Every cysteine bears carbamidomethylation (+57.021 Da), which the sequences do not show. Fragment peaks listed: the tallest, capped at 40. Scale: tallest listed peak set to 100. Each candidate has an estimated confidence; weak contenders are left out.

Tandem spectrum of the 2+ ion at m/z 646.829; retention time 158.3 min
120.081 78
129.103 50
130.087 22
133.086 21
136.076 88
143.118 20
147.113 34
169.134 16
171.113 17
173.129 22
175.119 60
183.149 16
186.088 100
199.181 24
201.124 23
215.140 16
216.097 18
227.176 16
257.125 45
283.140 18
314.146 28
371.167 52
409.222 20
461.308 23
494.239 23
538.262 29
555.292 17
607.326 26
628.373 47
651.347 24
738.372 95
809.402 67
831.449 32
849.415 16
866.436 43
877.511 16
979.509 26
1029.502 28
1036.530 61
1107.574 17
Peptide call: [Carbamyl]-AAAGGLAMLTSMR
Estimated confidence: probable
Intensity explained: 48%
Residues the ladder does not order: A1-A2, T10-M12
Annotation:
175.12,y1
494.24,y4
607.33,y5
738.37,y6
809.40,y7
979.51,y9
1036.53,y10
1107.57,y11
186.09,b2
257.13,b3
314.15,b4
371.17,b5
555.29,b7
143.12,internal GL-CO
171.11,internal GL
215.14,internal LT

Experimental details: Origin (species): Homo sapiens. Conditions of this sample: run type: fraction series; strain: HEK293; material: cells; dose: 250 µg peptide; fraction: 05. enzyme=trypsin. The fragmentation method was HCD.